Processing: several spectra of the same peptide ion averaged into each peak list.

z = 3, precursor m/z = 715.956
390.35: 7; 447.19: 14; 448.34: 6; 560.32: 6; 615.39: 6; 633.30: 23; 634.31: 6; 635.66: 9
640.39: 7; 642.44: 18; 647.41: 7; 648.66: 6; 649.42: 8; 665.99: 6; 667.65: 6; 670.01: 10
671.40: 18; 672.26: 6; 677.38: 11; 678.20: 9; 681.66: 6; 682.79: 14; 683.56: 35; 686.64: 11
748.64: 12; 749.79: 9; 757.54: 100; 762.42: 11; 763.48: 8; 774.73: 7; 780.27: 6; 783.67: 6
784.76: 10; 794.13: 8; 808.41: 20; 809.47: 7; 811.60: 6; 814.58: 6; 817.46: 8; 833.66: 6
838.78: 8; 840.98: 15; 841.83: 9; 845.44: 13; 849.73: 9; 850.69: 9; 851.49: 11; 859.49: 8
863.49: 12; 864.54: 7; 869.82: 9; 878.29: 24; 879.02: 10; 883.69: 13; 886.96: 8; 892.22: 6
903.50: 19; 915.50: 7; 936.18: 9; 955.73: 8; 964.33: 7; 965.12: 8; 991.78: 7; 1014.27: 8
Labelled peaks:
808.41 → y6
642.44 → y10^2
757.54 → y12^2
849.73 → y14^2
633.30 → b6
863.49 → b8
670.01 → b12^2
915.50 → y16-98^2
615.39 → b6-18
845.44 → b8-18
683.56 → prec-98^3
634.31 → b6 isotope
864.54 → b8 isotope
First choice: AFDDAITEFDNVSEDS[Phospho]YK (confidence 45%) / AFDDAITEFDNVS[Phospho]EDSYK (confidence 40%)
The fragments leave the site open.
Protein: 14-3-3 protein I (14-3-3I, C0H4V6)

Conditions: Material from Plasmodium falciparum was analysed. Precursor fragmentation: CID. Fragments were measured at unit resolution, so match them within 0.5 m/z.